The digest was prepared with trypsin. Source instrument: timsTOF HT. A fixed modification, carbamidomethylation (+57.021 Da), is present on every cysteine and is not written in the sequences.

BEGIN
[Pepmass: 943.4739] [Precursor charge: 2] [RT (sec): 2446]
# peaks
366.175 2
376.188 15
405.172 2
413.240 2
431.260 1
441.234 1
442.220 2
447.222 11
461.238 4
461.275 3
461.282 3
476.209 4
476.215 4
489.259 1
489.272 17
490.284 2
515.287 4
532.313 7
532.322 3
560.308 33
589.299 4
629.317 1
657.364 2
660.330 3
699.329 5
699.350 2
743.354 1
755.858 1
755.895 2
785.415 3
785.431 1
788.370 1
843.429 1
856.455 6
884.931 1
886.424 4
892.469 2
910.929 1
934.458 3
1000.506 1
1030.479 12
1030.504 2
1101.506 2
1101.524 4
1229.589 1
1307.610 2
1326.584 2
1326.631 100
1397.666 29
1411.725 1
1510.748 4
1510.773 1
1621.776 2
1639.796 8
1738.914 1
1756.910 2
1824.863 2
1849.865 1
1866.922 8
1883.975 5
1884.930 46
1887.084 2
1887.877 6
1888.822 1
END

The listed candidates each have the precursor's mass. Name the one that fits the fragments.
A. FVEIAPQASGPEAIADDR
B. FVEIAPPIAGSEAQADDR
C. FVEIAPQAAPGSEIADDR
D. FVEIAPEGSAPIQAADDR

Final answer: A, FVEIAPQASGPEAIADDR.

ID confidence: almost certain, 99%
Explained peaks: 376.188 -> b_3; 405.172 -> y_3; 413.240 -> int. VEIA; 461.275 -> a_4; 476.209 -> y_4; 489.272 -> b_4; 532.313 -> a_5; 560.308 -> b_5; 589.299 -> y_5; 657.364 -> b_6; 660.330 -> y_6; 699.329 -> y_14(2+); 785.415 -> b_7; 856.455 -> b_8; 886.424 -> y_8; 934.458 -> prec-H2O(2+); 1000.506 -> b_10; 1030.479 -> y_10; 1101.524 -> y_11; 1229.589 -> y_12; 1326.631 -> y_13; 1397.666 -> y_14; 1510.748 -> y_15; 1621.776 -> y_16-H2O; 1639.796 -> y_16